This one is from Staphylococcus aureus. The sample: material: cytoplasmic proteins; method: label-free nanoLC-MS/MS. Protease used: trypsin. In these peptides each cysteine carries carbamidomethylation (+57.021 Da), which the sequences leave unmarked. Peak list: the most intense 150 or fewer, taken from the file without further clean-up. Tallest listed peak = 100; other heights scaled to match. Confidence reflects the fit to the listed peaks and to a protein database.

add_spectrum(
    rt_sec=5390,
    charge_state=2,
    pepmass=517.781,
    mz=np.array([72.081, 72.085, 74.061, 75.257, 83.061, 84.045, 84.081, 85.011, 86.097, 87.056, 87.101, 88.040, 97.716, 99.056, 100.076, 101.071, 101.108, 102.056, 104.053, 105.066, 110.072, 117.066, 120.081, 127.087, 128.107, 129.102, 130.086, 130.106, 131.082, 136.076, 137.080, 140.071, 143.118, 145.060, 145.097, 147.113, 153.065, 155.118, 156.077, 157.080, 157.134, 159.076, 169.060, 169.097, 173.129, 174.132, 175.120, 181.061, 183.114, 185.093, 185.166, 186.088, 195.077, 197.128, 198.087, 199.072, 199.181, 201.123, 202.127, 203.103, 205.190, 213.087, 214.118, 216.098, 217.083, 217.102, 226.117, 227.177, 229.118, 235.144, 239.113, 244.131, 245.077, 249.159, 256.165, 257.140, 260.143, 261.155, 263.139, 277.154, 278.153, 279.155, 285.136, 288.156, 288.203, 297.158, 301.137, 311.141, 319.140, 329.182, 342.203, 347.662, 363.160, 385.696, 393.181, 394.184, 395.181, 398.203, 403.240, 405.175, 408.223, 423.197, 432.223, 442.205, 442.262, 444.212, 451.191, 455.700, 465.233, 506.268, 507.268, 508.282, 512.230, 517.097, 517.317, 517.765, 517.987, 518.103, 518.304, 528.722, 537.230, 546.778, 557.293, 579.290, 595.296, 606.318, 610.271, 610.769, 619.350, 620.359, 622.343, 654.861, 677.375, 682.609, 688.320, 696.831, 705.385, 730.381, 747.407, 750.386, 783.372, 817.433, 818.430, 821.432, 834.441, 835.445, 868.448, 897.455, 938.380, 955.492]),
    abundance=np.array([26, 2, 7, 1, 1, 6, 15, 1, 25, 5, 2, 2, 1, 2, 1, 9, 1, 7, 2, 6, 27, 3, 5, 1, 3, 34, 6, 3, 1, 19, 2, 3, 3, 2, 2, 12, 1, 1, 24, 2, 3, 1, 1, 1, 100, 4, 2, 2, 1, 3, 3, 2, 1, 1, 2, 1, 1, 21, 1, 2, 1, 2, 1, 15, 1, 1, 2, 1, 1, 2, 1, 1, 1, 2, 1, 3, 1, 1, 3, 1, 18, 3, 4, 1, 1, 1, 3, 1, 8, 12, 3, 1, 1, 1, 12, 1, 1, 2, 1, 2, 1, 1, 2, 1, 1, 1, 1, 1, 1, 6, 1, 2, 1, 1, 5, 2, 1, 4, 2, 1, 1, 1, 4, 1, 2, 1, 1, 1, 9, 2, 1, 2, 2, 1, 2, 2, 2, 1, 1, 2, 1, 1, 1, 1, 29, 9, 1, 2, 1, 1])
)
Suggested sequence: TVSQLIDMK
Certainty: confident
Other candidates: none close
Modifications: none
Formula: C44H79N11O15S
Theoretical neutral mass: 1033.5478 Da
Intensity explained: 60%
Bonds covered: 7 of 8
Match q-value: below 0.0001
Protein: 3-methyl-2-oxobutanoate hydroxymethyltransferase (panB, P65656)
Location: 3-11
Protein's organism: Staphylococcus aureus
Precursor neutral mass: 1033.547 Da
Order not shown by the fragments: T1-V2
Peak annotations:
- immonium V, 72.081
- a1+, 74.061
- immonium Q-NH3, 84.045
- immonium K-NH3, 84.081
- immonium L/I, 86.097
- immonium L/I isotope, 87.101
- immonium D, 88.040
- immonium Q, 101.071
- immonium K, 101.108
- immonium M, 104.053
- y1-H2O+, 129.102
- y1-NH3+, 130.086
- y1-H2O+ isotope, 130.106
- y1+, 147.113
- a2+, 173.129
- a2+ isotope, 174.132
- b2-H2O+, 183.114
- internal SQ-H2O, 198.087
- internal LI-CO, 199.181
- b2+, 201.123
- b2+ isotope, 202.127
- internal SQ, 216.098
- internal SQ isotope, 217.102
- internal LI, 227.177
- internal ID, 229.118
- y2-H2O+, 260.143
- y2+, 278.153
- y2+ isotope, 279.155
- b3+, 288.156
- internal SQL, 329.182
- internal LID, 342.203
- y3+, 393.181
- y3+ isotope, 394.184
- b4-H2O+, 398.203
- y4+, 506.268
- y4+ isotope, 507.268
- y5+, 619.350
- y6-NH3+, 730.381
- y6+, 747.407
- y7+, 834.441
- y7+ isotope, 835.445